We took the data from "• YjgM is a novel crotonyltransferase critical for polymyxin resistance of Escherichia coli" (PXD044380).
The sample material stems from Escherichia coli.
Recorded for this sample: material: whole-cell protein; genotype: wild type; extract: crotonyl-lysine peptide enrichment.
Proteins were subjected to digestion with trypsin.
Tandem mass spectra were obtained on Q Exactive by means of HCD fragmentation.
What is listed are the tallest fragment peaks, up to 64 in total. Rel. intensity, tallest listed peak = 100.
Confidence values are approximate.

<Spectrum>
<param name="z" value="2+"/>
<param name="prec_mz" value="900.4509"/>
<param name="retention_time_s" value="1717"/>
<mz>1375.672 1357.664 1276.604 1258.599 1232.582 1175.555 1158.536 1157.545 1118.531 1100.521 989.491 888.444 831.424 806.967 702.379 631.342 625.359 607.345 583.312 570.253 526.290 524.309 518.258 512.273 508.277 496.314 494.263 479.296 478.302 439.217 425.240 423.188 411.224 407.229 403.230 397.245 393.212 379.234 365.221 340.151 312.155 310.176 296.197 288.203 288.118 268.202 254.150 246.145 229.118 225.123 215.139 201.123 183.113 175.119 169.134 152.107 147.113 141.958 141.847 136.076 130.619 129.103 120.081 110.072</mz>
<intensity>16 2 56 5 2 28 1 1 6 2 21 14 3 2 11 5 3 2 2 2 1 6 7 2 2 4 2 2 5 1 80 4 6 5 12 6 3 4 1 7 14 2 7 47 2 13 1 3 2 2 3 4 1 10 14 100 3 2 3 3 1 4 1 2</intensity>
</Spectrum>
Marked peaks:
175.119 y1
201.123 a2
229.118 b2
268.202 int. K[Crotonyl]V-CO
288.118 int. TGE
288.203 y2
296.197 int. K[Crotonyl]V
312.155 int. DK[Crotonyl]
397.245 a3
403.230 y3
407.229 b3-H2O
411.224 int. DK[Crotonyl]V
425.240 b3
496.314 a4
512.273 int. DK[Crotonyl]VT
518.258 y4
524.309 b4
607.345 b5-H2O
625.359 b5
631.342 y5
702.379 y6
831.424 y7
888.444 y8
989.491 y9
1100.521 y10-H2O
1118.531 y10
1157.545 y11-H2O
1158.536 y11-NH3
1175.555 y11
1258.599 y12-H2O
1276.604 y12
1357.664 y13-H2O
1375.672 y13
Rank 1: LDK[Crotonyl]VTGETGEAIDDLR, confident, 99%
Modified residues: crotonylation on K3; Elemental formula: C76H126N20O30; Precursor mass error: -4.2 ppm; From protein: UPF0149 protein YgfB (ygfB, P0A8C6); Residues: 123-138; Neutral mass: 1798.887 Da